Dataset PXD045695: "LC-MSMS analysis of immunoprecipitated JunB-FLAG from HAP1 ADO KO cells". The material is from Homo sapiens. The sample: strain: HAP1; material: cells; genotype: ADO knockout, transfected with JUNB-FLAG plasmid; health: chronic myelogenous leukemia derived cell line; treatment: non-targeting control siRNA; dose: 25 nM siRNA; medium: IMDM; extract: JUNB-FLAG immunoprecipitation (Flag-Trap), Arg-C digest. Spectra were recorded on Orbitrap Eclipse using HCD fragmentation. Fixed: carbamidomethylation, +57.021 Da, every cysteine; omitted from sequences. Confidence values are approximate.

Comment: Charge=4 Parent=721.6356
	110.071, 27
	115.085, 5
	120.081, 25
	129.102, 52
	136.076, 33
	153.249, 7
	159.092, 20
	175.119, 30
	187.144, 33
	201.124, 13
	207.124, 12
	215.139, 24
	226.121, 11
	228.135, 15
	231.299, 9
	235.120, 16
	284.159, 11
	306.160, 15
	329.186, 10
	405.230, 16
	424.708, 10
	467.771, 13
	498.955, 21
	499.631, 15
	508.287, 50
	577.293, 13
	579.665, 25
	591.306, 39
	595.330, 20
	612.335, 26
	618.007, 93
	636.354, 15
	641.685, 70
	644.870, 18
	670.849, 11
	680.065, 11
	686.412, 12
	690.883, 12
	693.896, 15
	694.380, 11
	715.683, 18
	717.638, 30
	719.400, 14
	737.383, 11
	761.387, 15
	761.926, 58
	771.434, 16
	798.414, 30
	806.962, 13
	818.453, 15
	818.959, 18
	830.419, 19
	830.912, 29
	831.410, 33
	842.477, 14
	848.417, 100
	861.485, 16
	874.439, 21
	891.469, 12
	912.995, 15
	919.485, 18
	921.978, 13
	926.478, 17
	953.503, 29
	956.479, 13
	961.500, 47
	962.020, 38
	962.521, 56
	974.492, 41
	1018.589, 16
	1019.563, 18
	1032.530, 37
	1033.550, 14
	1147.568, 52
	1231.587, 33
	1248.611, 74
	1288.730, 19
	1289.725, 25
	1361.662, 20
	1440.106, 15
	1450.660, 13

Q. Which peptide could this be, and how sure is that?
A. KGDYLGKTVQVVPHITDAIQEWVMR
Chance of being right: 99%
Close rivals: none

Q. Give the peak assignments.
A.
848.417	y6
618.007	b17+++
1248.611	y10
641.685	b18+++
761.926	b14++
962.521	b9
1147.568	y9
508.287	b14+++
961.500	y7
591.306	y4
962.020	b18++
1032.530	y8
1231.587	y10-NH3
136.076	Y immonium
187.144	IT-CO internal
798.414	y13++
175.119	y1
953.503	b18-NH3++
110.071	H immonium
1289.725	b12 13C
579.665	b16+++
215.139	IT internal
1361.662	y11
595.330	b11++
159.092	W immonium
1288.730	b12
644.870	b12++
818.959	b15++ 13C
235.120	PH internal
405.230	y3
636.354	b12-NH3++
228.135	VQ internal
818.453	b15++
306.160	y2
201.124	TV internal
577.293	b5
207.124	PH-CO internal
329.186	TVQ internal
424.708	y6++

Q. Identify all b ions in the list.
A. b5, b9, b11, b12, b14, b15, b16, b17 and b18.

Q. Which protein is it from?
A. CTP synthase 1 (CTPS1, P17812), residues 103 to 127.

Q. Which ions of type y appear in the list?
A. y1, y2, y3, y4, y6, y7, y8, y9, y10, y11 and y13.

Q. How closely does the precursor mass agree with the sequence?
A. The error is +0.7 ppm, given a calculated m/z of 721.6351.